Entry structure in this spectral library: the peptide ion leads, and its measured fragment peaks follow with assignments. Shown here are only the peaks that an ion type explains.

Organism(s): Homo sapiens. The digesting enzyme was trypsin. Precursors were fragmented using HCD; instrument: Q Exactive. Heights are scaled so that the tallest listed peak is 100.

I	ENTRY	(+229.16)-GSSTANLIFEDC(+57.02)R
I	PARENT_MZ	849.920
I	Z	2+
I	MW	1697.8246
m/z  norm. int. %  assignment
1364.691  6  b11
1325.617  3  y11
1137.537  4  y9
973.553  11  b8
952.458  3  y7
860.469  25  b7
840.916  3  p-H2O^2+
839.373  4  y6
832.474  9  a7
747.385  43  b6
726.289  5  y5
719.390  5  a6
709.262  3  y5-NH3
633.342  12  b5
605.347  4  a5
562.305  11  b4
544.294  3  b4-H2O
534.310  6  a4
461.257  6  b3
450.177  8  y3
433.262  4  a3
433.151  5  y3-NH3
374.224  6  b2
346.229  5  a2
335.150  100  y2
318.123  12  y2-NH3
287.192  6  b1
276.065  3  internal DC(+57.02)
259.197  3  a1
230.171  15  intact tag
175.119  11  y1
158.093  4  y1-NH3
120.081  3  immonium F
112.087  3  immonium R-NH3
//
ID confidence: 99%

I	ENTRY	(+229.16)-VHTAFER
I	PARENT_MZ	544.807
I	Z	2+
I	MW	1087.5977
m/z  norm. int. %  assignment
914.495  17  b6
785.453  20  b5
760.375  78  y6
757.458  10  a5
743.349  10  y6-NH3
638.384  36  b4
623.316  24  y5
620.373  9  b4-H2O
567.347  18  b3
535.802  18  p-H2O^2+
522.268  14  y4
466.299  38  b2
434.204  10  y3-NH3
380.691  11  y6^2+
329.239  40  b1
319.696  20  b4^2+
310.690  17  b4-H2O^2+
301.244  36  a1
287.135  13  y2-NH3
277.119  9  internal FE
239.114  21  internal HT
230.170  86  intact tag
175.119  100  y1
158.092  12  y1-NH3
120.081  18  immonium F
110.071  25  immonium H
//
ID confidence: 99%

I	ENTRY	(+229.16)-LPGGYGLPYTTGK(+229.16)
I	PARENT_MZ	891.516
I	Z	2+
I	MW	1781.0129
m/z  norm. int. %  assignment
1439.775  12  y12
1065.615  5  y8
895.510  42  y6
887.520  8  b7
882.518  4  p-H2O^2+
859.527  6  a7
798.456  4  y5
774.436  9  b6
635.394  9  y4
545.273  7  internal PGGYGL
534.346  10  y3
433.298  9  y2
432.189  6  internal PGGYG
376.276  17  y1
343.255  42  b1
315.260  34  a1
230.170  100  intact tag
//
ID confidence: 99%

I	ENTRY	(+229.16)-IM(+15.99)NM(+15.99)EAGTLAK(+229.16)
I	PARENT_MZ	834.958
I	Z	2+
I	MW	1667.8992
m/z  norm. int. %  assignment
1001.582  7  y8-CH4SO
918.548  12  y7
802.959  43  p-CH4SO^2+
789.506  12  y6
718.467  24  y5
576.337  14  a3
560.397  13  y3
540.334  15  b3-CH4SO
447.313  31  y2
426.292  9  b2-CH4SO
376.276  35  y1
343.255  34  b1
315.260  54  a1
230.170  100  intact tag
//
ID confidence: 99%

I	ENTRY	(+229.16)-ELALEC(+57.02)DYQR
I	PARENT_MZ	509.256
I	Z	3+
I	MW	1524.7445
m/z  norm. int. %  assignment
870.344  8  y6
741.300  17  y5
656.419  30  b4
581.269  13  y4
543.335  98  b3
515.339  8  a3
472.298  36  b2
466.242  20  y3
359.213  20  b1
230.170  100  intact tag
175.119  22  y1
136.076  19  immonium Y
//
ID confidence: 99%